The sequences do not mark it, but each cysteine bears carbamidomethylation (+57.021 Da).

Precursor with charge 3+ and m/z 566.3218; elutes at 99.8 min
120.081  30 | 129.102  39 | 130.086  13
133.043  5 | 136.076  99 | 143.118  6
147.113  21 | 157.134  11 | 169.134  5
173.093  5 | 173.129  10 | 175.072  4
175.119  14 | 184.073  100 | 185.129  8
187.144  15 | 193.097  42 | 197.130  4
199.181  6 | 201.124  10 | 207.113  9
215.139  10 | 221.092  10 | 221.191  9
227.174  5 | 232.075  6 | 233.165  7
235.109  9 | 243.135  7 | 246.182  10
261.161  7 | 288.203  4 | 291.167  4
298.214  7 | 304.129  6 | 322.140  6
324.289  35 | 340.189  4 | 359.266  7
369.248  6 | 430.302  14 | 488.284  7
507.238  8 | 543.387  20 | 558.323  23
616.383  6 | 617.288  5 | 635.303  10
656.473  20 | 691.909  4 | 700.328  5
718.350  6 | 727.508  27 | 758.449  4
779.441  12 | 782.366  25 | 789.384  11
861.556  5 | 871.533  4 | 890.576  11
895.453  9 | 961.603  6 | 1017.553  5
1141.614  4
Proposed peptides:
#1 GYTLEATAYALLALVK (confidence 99%)
PTMs: none
Elemental formula: C80H129N17O23
Matched intensity: 45%
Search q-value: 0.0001
From protein: Complement C3 (LOC127354389, A0A8C4HN87)
Protein positions: 1205-1220
Taxon: Dicentrarchus labrax
Neutral mass: 1695.944 Da
Order not fixed by the main ion series: G1-Y2, L4-A6
Assignments:
- y_1-H2O, 129.102
- y_1-NH3, 130.086
- Imm-Y, 136.076
- y_1, 147.113
- a_2, 193.097
- b_2, 221.092
- y_2, 246.182
- internal ALL, 298.214
- b_3-H2O, 304.129
- b_3, 322.140
- y_3, 359.266
- internal ALLA, 369.248
- y_4, 430.302
- y_5, 543.387
- b_6-H2O, 617.288
- b_6, 635.303
- y_6, 656.473
- y_7, 727.508
- b_8-H2O, 789.384
- y_8, 890.576
- y_9, 961.603

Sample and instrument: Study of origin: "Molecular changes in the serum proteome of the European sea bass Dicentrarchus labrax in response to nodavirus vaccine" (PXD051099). Sample origin: Dicentrarchus labrax. Conditions of this sample: material: blood serum. Proteolysis was carried out with trypsin. Data were collected on Orbitrap Exploris 480.